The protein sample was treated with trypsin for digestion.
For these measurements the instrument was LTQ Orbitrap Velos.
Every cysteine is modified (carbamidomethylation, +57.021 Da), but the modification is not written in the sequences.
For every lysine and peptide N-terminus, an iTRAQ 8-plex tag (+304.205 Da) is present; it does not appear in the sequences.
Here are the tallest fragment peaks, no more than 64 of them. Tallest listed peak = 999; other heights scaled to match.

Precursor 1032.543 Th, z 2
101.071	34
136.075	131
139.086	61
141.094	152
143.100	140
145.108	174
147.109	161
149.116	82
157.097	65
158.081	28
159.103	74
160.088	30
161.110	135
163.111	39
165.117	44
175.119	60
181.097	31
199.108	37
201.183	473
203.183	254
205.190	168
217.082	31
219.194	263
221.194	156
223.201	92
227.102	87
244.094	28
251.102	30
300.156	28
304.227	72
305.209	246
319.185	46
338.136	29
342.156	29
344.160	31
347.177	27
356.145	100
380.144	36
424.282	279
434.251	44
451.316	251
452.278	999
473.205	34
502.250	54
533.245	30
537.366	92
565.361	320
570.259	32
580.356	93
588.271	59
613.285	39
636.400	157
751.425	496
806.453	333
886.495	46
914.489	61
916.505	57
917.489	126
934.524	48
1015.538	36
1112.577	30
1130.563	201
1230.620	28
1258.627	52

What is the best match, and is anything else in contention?
FIADYTDQPEEK - confident

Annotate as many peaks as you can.
451.316 -> y1; 580.356 -> y2; 806.453 -> y4; 452.278 -> b1; 565.361 -> b2; 636.400 -> b3; 751.425 -> b4; 914.489 -> b5; 1015.538 -> b6; 1130.563 -> b7; 1258.627 -> b8; 916.505 -> y5-H2O; 917.489 -> y5-NH3; 424.282 -> a1; 537.366 -> a2; 886.495 -> a5; 1230.620 -> a8; 199.108 -> internal PE-CO; 217.082 -> internal TD; 227.102 -> internal PE; 244.094 -> internal DQ; 300.156 -> internal IAD; 338.136 -> internal PEE-H2O; 356.145 -> internal PEE; 380.144 -> internal DYT; 101.071 -> imm Q; 136.075 -> imm Y; 305.209 -> whole tag

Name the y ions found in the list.
y1, y2 and y4.

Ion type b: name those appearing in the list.
b1, b2, b3, b4, b5, b6, b7 and b8.

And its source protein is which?
ATP-dependent Clp protease proteolytic subunit (PHATRDRAFT_44382, B7FTX1), residues 206 to 217.

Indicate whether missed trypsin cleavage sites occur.
Missed sites: 0.